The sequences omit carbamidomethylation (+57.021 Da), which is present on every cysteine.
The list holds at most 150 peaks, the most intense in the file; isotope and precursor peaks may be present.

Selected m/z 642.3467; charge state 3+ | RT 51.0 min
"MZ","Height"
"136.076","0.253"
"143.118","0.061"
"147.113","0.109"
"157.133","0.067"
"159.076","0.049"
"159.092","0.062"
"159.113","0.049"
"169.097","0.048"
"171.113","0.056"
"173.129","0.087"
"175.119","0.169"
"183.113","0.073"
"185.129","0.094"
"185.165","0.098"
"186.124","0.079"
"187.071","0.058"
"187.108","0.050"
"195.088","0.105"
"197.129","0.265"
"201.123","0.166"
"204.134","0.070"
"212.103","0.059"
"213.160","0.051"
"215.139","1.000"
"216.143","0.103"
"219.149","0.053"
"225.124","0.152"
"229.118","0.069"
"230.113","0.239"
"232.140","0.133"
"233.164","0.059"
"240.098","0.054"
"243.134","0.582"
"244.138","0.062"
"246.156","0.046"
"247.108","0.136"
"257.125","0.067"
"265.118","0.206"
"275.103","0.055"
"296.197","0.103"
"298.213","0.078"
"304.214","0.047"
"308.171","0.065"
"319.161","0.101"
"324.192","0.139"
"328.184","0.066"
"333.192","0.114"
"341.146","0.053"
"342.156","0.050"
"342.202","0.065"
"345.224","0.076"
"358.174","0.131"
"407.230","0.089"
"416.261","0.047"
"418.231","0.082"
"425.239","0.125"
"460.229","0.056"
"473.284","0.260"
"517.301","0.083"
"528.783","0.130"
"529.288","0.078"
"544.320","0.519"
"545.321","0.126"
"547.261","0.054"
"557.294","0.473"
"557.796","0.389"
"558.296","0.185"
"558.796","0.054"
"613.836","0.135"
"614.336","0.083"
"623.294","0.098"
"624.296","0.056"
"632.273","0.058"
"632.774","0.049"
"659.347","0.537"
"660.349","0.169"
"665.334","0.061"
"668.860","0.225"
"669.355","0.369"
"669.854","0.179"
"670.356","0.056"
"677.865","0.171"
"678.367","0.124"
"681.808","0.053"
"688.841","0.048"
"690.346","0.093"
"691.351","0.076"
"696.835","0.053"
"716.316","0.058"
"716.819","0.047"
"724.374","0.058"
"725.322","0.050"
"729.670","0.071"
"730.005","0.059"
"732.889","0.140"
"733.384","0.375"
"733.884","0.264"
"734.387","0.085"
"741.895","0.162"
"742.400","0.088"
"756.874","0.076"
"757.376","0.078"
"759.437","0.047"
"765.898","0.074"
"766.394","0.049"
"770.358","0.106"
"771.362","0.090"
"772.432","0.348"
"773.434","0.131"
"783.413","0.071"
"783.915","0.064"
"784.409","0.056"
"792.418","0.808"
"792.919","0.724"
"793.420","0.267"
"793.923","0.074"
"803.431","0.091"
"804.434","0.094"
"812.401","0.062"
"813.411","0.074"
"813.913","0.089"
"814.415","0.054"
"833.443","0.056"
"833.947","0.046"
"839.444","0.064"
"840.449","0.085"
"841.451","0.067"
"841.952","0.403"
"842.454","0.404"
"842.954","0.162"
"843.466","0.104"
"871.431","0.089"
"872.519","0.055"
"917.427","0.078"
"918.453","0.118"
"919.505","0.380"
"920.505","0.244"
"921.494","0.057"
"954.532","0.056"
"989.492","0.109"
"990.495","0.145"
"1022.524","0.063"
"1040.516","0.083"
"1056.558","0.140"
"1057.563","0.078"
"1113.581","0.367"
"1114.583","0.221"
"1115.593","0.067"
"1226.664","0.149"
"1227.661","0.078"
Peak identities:
y1: 175.119
y2: 232.140
y3: 345.224
y4: 416.261
y5: 473.284
y6: 544.320
y7: 659.347
y8: 772.432
y9: 919.505
y10: 1056.558
y10^2: 528.783
y11: 1113.581
y11^2: 557.294
y12: 1226.664
y12^2: 613.836
y13^2: 677.865
y14^2: 741.895
y15^2: 792.418
y16^2: 841.952
b2: 243.134
b3: 342.202
y13-H2O^2: 668.860
y13-NH3^2: 669.355
y14-H2O^2: 732.889
y14-NH3^2: 733.384
y15-H2O^2: 783.413
y16-NH3^2: 833.443
b2-H2O: 225.124
b3-H2O: 324.192
b4-H2O: 425.239
a2: 215.139
internal LG-CO: 143.118
internal AI-CO: 157.133
internal DA-CO: 159.076
internal LG: 171.113
internal VT-CO: 173.129
internal VT-H2O: 183.113
internal AI: 185.129
internal LV-CO: 185.165
internal DA: 187.071
internal GH: 195.088
internal VT: 201.123
internal TQ-H2O: 212.103
internal LV: 213.160
internal ID: 229.118
internal TQ: 230.113
internal QQ: 257.125
internal LGH: 308.171
internal GHF: 342.156
internal TQQ: 358.174
a2 iso1: 216.143
b2 iso1: 244.138
y10^2 iso1: 529.288
y6 iso1: 545.321
y11^2 iso1: 557.796
y11^2 iso2: 558.296
y11^2 iso3: 558.796
y12^2 iso1: 614.336
y7 iso1: 660.349
y13-NH3^2 iso1: 669.854
y13-NH3^2 iso2: 670.356
y13^2 iso1: 678.367
y14-NH3^2 iso1: 733.884
y14-NH3^2 iso2: 734.387
y14^2 iso1: 742.400
y8 iso1: 773.434
y15-H2O^2 iso1: 783.915
y15^2 iso1: 792.919
y15^2 iso2: 793.420
y15^2 iso3: 793.923
y16-NH3^2 iso1: 833.947
y16^2 iso1: 842.454
y16^2 iso2: 842.954
y9 iso1: 920.505
y10 iso1: 1057.563
y11 iso1: 1114.583
y11 iso2: 1115.593
y12 iso1: 1227.661
Candidate: ELVTQQLGHFIDAGAIGR
Confidence: 0.99
PTMs: none; Error: +0.8 ppm; Matched intensity: 72%; Protein match: Chromosome partition protein Smc (PHG338, Q7WX04); Protein's organism: Cupriavidus necator; Neutral mass: 1924.018 Da

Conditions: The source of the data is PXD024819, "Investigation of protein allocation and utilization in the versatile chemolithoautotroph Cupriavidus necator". The sample was prepared from Cupriavidus necator H16. Recorded for this sample: strain: H16 (DSM 428); genome: GCA_000009285.2; material: whole cells; setting: chemostat steady state; medium: minimal medium, ammonium limitation (fructose carbon source); dilution rate: 0.20 per hour. Protein cleavage by trypsin. The instrument in this experiment was Q Exactive HF; ions were fragmented by HCD.